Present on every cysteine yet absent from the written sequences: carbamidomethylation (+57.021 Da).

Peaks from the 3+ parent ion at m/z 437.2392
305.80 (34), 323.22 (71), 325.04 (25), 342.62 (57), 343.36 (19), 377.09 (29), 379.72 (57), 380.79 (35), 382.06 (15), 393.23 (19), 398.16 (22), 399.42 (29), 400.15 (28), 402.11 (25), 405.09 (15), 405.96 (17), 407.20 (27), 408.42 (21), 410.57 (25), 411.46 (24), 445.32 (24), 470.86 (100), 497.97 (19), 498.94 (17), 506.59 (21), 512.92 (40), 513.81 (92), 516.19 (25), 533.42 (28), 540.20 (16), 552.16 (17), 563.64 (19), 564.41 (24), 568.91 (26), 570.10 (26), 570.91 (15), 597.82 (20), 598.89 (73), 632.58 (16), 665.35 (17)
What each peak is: 343.36 [y2 +R[+6.0201]R[+6.0201]], 323.22 [y5 2+ +STN], 445.32 [y7 2+ +ED], 513.81 [y8 2+ +H], 598.89 [y10 2+ +GI], 665.35 [b6]
Likeliest peptide: LGIHEDSTNR[+6.0201]R[+6.0201], very strong, 99%
Formula: C40[13C]12H88N20O19; Error: +1.6 ppm; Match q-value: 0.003; From protein: Heat shock protein HSP 90-beta (HSP90AB1, P08238); Protein positions: 439-449; Species: Homo sapiens; Measured neutral mass: 1308.696 Da; Order not shown by the fragments: G2-I3, E5-D6, S7-N9

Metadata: Biological source: Homo sapiens. Experimental condition: strain: RPE-1; material: cell lysate; extract: GFP nanotrap immunoprecipitation; silac channels: GFP (light), GFP-SNX3 (medium), GFP-SNX12 (heavy). Proteins were proteolysed with trypsin. The instrument in this experiment was LTQ Orbitrap Velos; ions were fragmented by CID. MS2 resolution: low (0.5 m/z tolerance).